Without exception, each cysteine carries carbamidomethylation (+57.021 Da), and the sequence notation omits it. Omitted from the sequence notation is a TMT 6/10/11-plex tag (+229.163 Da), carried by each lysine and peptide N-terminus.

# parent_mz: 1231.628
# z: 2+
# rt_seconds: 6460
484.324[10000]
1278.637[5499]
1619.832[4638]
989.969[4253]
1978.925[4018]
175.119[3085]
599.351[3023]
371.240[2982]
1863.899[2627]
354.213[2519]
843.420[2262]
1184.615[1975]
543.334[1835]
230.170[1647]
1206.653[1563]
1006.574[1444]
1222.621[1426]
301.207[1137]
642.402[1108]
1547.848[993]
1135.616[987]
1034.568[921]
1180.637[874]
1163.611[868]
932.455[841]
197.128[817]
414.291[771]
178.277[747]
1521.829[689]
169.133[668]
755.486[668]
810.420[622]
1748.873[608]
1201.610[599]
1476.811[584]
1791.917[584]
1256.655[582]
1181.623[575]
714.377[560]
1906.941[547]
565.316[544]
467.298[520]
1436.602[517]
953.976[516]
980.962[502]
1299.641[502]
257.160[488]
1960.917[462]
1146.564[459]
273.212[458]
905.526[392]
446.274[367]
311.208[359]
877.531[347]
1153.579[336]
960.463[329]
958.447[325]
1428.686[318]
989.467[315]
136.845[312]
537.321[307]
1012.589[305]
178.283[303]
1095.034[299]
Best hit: ALEVLQEEDLIDEDDIPVR + a sodium ion in place of a proton (+21.982 Da) (site open)
Est. probability: 90%
Precursor neutral mass: 2461.241 Da
Annotation:
PV-CO internal 169.133
y1 175.119
PV internal 197.128
whole tag 230.170
y2-NH3 257.160
a1 273.212
b1 301.207
y3-NH3 354.213
y3 371.240
b2 414.291
y4-NH3 467.298
y4 484.324
b3 543.334
y5 599.351
b4 642.402
y6 714.377
b5 755.486
y7 843.420
y8 958.447
y16 2+ 960.463
a7 1006.574
b7 1034.568
a8 1135.616
b8 1163.611
y10 1184.615
prec-H2O 2+ 1222.621
b9 1278.637
y11 1299.641
y12 1428.686
b12 1619.832
b13 1748.873
b14 1863.899
b15-H2O 1960.917
b15 1978.925

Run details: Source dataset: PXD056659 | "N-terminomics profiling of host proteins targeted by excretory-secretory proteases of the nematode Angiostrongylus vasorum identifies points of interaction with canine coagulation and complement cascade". Organisms in this study: Canis lupus familiaris and Angiostrongylus vasorum. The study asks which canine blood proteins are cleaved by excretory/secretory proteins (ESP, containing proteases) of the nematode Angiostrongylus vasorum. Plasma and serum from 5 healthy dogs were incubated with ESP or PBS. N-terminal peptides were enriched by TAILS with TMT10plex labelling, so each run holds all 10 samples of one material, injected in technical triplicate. Digested with trypsin. Mass spectrometer: Orbitrap Fusion Lumos. Fragmentation method: HCD.